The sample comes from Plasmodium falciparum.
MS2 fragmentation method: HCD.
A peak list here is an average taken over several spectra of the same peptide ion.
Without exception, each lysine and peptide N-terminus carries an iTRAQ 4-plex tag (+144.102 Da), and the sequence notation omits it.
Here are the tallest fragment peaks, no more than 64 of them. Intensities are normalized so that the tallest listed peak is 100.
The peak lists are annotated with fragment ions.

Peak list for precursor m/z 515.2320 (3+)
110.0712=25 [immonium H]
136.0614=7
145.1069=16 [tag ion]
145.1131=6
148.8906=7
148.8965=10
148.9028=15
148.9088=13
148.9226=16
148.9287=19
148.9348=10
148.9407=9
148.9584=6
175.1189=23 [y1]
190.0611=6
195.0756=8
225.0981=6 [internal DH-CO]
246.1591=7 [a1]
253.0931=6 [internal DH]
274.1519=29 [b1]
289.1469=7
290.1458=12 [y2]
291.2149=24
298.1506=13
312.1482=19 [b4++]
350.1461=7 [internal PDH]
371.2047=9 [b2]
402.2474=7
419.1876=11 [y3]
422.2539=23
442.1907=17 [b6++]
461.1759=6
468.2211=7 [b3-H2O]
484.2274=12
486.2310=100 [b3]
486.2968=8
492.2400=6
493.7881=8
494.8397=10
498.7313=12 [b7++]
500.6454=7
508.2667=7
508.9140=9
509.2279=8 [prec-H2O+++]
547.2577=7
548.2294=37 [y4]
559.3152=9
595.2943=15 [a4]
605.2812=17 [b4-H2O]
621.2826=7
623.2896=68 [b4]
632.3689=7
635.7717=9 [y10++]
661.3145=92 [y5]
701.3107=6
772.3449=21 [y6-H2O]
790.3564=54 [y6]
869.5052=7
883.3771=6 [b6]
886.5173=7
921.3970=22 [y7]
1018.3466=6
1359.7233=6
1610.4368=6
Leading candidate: EPDHMELEEDR (0.99)
Modifications: only the fixed ones
Elemental formula: C60[13C]3H98N17[15N]O25S
Calculated mass: 1542.6742 Da
Matched intensity: 65%